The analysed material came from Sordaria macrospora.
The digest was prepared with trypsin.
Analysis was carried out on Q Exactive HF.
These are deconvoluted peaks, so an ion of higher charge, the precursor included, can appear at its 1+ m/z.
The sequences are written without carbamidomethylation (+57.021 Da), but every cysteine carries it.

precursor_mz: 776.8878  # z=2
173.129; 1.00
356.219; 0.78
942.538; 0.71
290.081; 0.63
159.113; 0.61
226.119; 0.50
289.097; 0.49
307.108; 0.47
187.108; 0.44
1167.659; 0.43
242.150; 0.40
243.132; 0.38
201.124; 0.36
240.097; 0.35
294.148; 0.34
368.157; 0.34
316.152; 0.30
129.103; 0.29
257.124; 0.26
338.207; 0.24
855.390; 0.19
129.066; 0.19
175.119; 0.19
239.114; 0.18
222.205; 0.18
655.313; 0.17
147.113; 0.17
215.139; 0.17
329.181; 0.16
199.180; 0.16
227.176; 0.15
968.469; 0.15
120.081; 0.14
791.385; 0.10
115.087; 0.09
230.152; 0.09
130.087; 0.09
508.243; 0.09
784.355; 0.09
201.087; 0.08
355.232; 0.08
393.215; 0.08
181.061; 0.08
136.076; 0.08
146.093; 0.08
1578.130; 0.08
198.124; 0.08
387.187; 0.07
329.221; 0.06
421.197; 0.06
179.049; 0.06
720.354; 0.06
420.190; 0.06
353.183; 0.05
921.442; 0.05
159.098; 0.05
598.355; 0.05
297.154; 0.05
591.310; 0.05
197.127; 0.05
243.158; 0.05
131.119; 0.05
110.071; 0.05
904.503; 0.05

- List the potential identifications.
  TVQQQLAEFDVM(ox)K
Reliability: almost certain, 99%

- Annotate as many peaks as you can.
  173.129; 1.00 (a2)
356.219; 0.78 (?)
942.538; 0.71 (?)
290.081; 0.63 (?)
159.113; 0.61 (?)
226.119; 0.50 (?)
289.097; 0.49 (?)
307.108; 0.47 (?)
187.108; 0.44 (?)
1167.659; 0.43 (?)
242.150; 0.40 (?)
243.132; 0.38 (?)
201.124; 0.36 (b2)
240.097; 0.35 (?)
294.148; 0.34 (y2)
368.157; 0.34 (?)
316.152; 0.30 (?)
129.103; 0.29 (y1-H2O)
257.124; 0.26 (?)
338.207; 0.24 (?)
855.390; 0.19 (y7)
129.066; 0.19 (?)
175.119; 0.19 (?)
239.114; 0.18 (?)
222.205; 0.18 (?)
655.313; 0.17 (y5)
147.113; 0.17 (y1)
215.139; 0.17 (?)
329.181; 0.16 (b3)
199.180; 0.16 (?)
227.176; 0.15 (?)
968.469; 0.15 (y8)
120.081; 0.14 (imm F)
791.385; 0.10 (?)
115.087; 0.09 (?)
230.152; 0.09 (y2-CH4SO)
130.087; 0.09 (y1-NH3)
508.243; 0.09 (y4)
784.355; 0.09 (y6)
201.087; 0.08 (?)
355.232; 0.08 (?)
393.215; 0.08 (y3)
181.061; 0.08 (?)
136.076; 0.08 (?)
146.093; 0.08 (?)
1578.130; 0.08 (?)
198.124; 0.08 (?)
387.187; 0.07 (?)
329.221; 0.06 (?)
421.197; 0.06 (?)
179.049; 0.06 (?)
720.354; 0.06 (y6-CH4SO)
420.190; 0.06 (?)
353.183; 0.05 (?)
921.442; 0.05 (?)
159.098; 0.05 (?)
598.355; 0.05 (?)
297.154; 0.05 (?)
591.310; 0.05 (y5-CH4SO)
197.127; 0.05 (?)
243.158; 0.05 (?)
131.119; 0.05 (?)
110.071; 0.05 (?)
904.503; 0.05 (?)

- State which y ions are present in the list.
  y1, y2, y3, y4, y5, y6, y7 and y8.

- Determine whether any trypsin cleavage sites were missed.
  Missed sites: 0.

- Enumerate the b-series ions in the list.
  b2 and b3.

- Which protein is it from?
  Kinesin-like protein (SMACR_04781, A0A8S9A8R2), residues 728 to 740.